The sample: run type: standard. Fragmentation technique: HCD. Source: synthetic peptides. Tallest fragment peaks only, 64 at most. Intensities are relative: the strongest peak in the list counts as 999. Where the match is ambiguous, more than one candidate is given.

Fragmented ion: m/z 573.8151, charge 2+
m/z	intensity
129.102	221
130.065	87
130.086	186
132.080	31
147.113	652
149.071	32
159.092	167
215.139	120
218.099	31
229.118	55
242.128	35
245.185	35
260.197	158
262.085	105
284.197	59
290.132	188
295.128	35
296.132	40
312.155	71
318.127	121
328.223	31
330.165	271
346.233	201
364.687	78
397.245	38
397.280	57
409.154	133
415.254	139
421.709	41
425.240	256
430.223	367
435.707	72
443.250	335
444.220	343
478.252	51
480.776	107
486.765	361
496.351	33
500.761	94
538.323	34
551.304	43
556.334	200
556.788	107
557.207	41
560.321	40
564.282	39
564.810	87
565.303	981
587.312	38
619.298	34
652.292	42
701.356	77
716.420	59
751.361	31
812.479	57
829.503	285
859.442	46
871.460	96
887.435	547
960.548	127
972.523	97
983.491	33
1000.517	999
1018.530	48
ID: WMIRNWIK 0.99
Matched intensity: 62%
Interpreted peaks:
mz,ion
1000.52,b7
565.30,parent-NH3 2+
147.11,y1
887.44,b6
444.22,b6 2+
829.50,y6
129.10,y1-H2O
290.13,a2
130.09,y1-NH3
159.09,immonium W
260.20,y2
415.25,y6 2+
960.55,y7
318.13,b2
480.78,y7 2+
972.52,a7
500.76,b7 2+
564.81,parent-H2O 2+
701.36,b5
435.71,b6-NH3 2+
716.42,y5
812.48,y6-NH3
859.44,a6
560.32,y4
587.31,b4
983.49,b7-NH3